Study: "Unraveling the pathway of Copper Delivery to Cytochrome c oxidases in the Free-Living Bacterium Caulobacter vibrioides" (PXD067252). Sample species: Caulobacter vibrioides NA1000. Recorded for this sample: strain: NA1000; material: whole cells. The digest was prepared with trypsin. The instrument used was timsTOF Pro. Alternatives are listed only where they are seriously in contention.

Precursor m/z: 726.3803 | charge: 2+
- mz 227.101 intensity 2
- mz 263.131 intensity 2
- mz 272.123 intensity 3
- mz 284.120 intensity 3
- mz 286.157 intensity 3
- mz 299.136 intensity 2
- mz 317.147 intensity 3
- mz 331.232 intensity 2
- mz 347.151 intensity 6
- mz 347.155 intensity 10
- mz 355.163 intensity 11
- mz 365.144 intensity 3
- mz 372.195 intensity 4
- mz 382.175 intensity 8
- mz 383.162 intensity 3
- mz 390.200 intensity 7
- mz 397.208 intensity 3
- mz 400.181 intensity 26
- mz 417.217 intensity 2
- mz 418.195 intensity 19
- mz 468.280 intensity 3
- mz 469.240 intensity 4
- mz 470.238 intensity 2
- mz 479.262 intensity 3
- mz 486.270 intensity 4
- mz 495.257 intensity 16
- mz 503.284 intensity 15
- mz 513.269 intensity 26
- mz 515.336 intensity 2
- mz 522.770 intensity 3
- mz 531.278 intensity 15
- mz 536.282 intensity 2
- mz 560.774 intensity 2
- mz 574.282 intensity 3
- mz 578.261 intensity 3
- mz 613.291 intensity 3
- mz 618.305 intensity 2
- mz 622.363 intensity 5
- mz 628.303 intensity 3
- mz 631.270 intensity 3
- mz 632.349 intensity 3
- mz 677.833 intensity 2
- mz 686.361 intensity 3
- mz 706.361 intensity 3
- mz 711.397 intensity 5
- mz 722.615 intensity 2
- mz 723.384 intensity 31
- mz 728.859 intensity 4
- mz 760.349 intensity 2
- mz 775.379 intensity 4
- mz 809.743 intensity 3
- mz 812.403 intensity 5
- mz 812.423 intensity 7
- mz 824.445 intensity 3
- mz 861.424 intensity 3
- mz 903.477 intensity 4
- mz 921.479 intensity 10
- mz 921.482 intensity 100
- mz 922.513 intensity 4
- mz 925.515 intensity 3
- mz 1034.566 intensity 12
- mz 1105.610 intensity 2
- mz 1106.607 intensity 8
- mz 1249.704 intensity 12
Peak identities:
y4	479.262
y6 +PF	723.384
y7 +T	824.445
y8 +P	921.482
y9 +I	1034.566
y10 +A	1105.610
y12++ +GT	632.349
b4	347.155
b5 +A	418.195
b6 +I	531.278
y6-NH3	706.361
y8-H2O	903.477
b5-H2O	400.181
b6-H2O	513.269
a5	390.200
a6	503.284
Candidate: STGTAIPTPFANFK
Est. probability: 0.99
Runners-up: none in contention
Molecular formula: C67H102N16O20 | Precursor mass error: +0.3 ppm | Matched intensity: 59% | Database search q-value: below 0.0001 | Organism: Caulobacter vibrioides | Order not fixed by the main ion series: S1-T2, G3-T4, P9-F10, A11-K14